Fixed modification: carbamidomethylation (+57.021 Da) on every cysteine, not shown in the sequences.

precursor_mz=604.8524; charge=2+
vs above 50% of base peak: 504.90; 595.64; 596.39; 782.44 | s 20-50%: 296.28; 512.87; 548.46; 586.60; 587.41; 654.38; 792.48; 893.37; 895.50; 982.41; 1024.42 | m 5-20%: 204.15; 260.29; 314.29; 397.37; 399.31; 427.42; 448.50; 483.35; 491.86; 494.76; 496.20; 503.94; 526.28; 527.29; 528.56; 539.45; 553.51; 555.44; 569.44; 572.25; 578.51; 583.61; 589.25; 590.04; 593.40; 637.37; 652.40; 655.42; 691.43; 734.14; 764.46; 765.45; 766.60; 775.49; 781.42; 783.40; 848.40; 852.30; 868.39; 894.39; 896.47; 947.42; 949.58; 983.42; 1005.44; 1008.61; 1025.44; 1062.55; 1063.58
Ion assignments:
| m/z | ion |
|---|---|
| 260.29 | y2 |
| 397.37 | y3 |
| 526.28 | y4 |
| 654.38 | y5 |
| 782.44 | y6 |
| 895.50 | y7 |
| 448.50 | y7(2+) |
| 1008.61 | y8 |
| 504.90 | y8(2+) |
| 548.46 | y9(2+) |
| 314.29 | b3 |
| 427.42 | b4 |
| 555.44 | b5 |
| 949.58 | b8 |
| 1062.55 | b9 |
| 637.37 | y5-NH3 |
| 296.28 | b3-H2O |
| 399.31 | a4 |
| 595.64 | p-H2O(2+) |
| 527.29 | y4 M+1 |
| 783.40 | y6 M+1 |
| 896.47 | y7 M+1 |
| 1063.58 | b9 M+1 |
Best hit: LSLLQQEHLK
Conf.: 99%
Chemical formula: C54H93N15O16; Precursor error: -1.8 ppm; Explained intensity: 46%; Bonds covered: 9 of 9; Neutral mass: 1207.690 Da; Residues the ladder does not order: none

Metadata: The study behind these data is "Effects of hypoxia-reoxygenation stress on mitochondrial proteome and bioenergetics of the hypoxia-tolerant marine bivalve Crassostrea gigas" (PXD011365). The material is from Magallana gigas. Sample details: material: gill mitochondria; extract: phosphoprotein-enriched mitochondrial proteins. Proteolysis: trypsin. The fragment scans are low resolution (about ±0.5 m/z).